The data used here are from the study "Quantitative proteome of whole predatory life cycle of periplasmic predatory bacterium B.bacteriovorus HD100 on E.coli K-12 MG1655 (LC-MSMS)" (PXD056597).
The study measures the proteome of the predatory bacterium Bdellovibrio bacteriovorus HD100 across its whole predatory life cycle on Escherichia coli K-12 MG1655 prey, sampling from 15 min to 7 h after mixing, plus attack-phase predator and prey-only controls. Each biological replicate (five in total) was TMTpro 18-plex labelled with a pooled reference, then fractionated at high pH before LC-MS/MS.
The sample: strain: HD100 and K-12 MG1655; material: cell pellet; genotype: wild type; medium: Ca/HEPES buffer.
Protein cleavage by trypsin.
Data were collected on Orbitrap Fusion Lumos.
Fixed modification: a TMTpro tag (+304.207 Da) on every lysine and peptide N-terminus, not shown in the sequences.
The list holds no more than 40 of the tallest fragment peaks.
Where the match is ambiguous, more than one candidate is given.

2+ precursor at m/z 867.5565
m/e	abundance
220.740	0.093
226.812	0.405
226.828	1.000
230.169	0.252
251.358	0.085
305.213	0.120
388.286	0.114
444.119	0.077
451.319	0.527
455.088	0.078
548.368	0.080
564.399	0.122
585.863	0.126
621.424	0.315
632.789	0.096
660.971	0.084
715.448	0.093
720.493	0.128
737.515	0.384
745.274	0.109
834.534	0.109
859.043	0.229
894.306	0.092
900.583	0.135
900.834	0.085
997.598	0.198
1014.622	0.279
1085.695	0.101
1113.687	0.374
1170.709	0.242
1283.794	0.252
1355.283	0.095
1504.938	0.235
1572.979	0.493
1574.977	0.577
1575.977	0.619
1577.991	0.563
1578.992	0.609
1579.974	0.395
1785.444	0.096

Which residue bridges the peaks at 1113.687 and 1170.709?
Gap of 57.022 observed, consistent with residue mass 57.021 for glycine (G).

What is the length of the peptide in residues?
It contains 7 residues.

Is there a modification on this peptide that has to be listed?
Negative.

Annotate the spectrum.
whole tag = 305.213, y1+ = 451.319, y2+ = 564.399, b5++ = 585.863, y3+ = 621.424, y4+ = 720.493, b1+ = 737.515, y5+ = 834.534, precursor-NH3++ = 859.043, b2+ = 900.583, y6+ = 997.598, b3+ = 1014.622, a4+ = 1085.695, b4+ = 1113.687, b5+ = 1170.709, b6+ = 1283.794

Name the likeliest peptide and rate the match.
  KYNVGIK (confidence 99%)

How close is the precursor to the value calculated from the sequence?
Theoretical m/z = 867.5583, thus error = -2.1 ppm.

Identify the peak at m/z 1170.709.
m/z 1170.709 is identified as b5+, representing the first 5 residues (KYNVG), charge 1+.

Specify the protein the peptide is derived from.
Isocitrate dehydrogenase [NADP] (icdA, Q6MH39), residues 66 to 72.

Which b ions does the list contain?
b1, b2, b3, b4, b5 and b6.